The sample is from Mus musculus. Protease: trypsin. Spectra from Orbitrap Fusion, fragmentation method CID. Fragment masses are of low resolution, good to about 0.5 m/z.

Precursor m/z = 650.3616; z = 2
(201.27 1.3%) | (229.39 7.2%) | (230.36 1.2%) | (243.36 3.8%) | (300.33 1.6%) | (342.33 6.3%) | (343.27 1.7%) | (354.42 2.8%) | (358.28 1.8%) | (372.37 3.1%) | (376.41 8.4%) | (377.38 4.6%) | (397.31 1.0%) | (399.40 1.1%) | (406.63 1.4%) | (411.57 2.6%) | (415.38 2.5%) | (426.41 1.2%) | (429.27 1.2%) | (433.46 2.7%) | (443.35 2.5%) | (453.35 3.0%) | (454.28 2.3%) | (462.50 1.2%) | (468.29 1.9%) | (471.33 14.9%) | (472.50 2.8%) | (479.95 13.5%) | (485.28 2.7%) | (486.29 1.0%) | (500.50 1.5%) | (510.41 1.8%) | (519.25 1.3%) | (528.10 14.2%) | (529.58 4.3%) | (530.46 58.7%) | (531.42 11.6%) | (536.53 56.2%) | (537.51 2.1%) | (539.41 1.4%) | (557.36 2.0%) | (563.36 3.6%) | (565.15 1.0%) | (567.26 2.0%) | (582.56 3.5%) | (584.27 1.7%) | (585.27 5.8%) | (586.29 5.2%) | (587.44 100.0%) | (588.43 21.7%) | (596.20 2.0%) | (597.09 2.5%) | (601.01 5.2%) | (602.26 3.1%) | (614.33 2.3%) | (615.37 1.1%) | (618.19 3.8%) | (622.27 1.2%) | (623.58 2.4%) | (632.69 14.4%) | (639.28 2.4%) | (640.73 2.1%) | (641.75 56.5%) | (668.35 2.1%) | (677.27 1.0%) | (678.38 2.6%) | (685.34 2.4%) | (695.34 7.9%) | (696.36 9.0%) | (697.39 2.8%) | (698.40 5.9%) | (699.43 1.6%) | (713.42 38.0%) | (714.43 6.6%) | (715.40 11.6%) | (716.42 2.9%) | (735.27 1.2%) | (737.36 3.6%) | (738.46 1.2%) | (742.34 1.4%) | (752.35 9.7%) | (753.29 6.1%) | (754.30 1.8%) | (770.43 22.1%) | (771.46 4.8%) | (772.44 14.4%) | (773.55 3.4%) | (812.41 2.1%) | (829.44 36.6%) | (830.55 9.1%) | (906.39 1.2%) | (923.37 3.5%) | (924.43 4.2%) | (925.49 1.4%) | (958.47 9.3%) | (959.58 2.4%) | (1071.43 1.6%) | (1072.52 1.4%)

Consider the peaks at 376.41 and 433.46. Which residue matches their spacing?
The observed gap, 57.05, agrees with the residue mass of glycine (G), 57.02.

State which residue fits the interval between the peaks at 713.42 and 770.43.
The distance between the peaks is 57.01, which fits the residue mass of glycine (G), 57.02.

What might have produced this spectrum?
VELEGGQGPGK[+229.1629]
Confidence: almost certain
Could also be: none

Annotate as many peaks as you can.
376.41 [y1]; 433.46 [y2]; 530.46 [y3]; 587.44 [y4]; 715.40 [y5]; 772.44 [y6]; 829.44 [y7]; 958.47 [y8]; 479.95 [y8++]; 536.53 [y9++]; 342.33 [b3]; 471.33 [b4]; 585.27 [b6]; 713.42 [b7]; 770.43 [b8]; 924.43 [b10]; 698.40 [y5-NH3]; 812.41 [y7-NH3]; 453.35 [b4-H2O]; 567.26 [b6-H2O]; 695.34 [b7-H2O]; 696.36 [b7-NH3]; 752.35 [b8-H2O]; 443.35 [a4]; 641.75 [precursor-H2O++]; 472.50 [b4 13C]; 531.42 [y3 13C]; 588.43 [y4 13C]; 697.39 [b7-NH3 13C]; 699.43 [y5-NH3 13C]; 714.43 [b7 13C]; 716.42 [y5 13C]; 771.46 [b8 13C]; 773.55 [y6 13C]; 830.55 [y7 13C]; 925.49 [b10 13C]; 959.58 [y8 13C]

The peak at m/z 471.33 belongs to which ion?
The peak at m/z 471.33 belongs to b4, i.e. the first 4 residues (VELE), charge 1+.